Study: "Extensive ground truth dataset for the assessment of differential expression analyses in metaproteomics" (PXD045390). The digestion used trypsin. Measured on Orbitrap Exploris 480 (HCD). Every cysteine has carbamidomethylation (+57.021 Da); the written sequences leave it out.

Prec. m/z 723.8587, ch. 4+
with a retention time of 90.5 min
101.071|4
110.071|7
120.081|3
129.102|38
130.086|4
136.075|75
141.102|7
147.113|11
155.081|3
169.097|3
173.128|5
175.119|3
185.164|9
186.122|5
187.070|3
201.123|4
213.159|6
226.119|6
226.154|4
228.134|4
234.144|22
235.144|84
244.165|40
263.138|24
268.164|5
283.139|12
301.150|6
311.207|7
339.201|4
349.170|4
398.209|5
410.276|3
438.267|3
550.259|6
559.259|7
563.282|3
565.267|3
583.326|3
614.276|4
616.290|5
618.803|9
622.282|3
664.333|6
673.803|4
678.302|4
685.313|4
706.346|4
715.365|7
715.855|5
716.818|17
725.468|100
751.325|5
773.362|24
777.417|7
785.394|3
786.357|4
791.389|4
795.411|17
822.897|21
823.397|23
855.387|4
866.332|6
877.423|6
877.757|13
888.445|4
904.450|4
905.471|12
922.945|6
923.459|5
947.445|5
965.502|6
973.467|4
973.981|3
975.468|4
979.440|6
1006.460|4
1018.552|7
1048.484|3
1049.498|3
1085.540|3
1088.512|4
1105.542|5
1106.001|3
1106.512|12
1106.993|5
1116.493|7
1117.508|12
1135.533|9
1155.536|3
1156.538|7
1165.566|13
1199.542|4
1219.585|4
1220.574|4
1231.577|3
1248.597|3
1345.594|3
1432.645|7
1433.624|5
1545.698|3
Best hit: YVDGKPSEATSIVLSTQHLDESWDSK (highly likely, 90%)
Mods: none
Calculated monoisotopic mass: 2891.3825 Da
Mass error: +8.0 ppm
Order not shown by the fragments: Y1-V2, D3-K5, P6-A9, T16-Q17, L19-D20, S22-W23
Annotated peaks: 147.113 (y1 +K) | 234.144 (y2 +S) | 349.170 (y3 +D) | 622.282 (y5 +SW) | 751.325 (y6 +E) | 979.440 (y8 +LD) | 1116.493 (y9 +H) | 1345.594 (y11 +TQ) | 1432.645 (y12 +S) | 716.818 (y12++) | 773.362 (y13++ +L) | 822.897 (y14++ +V) | 922.945 (y16++ +SI) | 973.467 (y17++ +T) | 1165.566 (y21++) | 877.423 (y24+++ +DGK) | 263.138 (b2 +YV) | 563.282 (b5 +DGK) | 947.445 (b9) | 1048.484 (b10 +T) | 1135.533 (b11 +S) | 1248.597 (b12 +I) | 129.102 (y1-H2O) | 130.086 (y1-NH3) | 1117.508 (b11-H2O) | 559.259 (b11-H2O++) | 1231.577 (b12-NH3) | 616.290 (b12-NH3++) | 235.144 (a2) | 173.128 (int SI-CO) | 185.164 (int IV-CO) | 186.122 (int GK) | 201.123 (int SI) | 213.159 (int IV) | 226.154 (int KP) | 301.150 (int DGK) | 101.071 (imm. Q) | 110.071 (imm. H) | 136.075 (imm. Y) | 823.397 (y14++ isotope) | 877.757 (y24+++ isotope)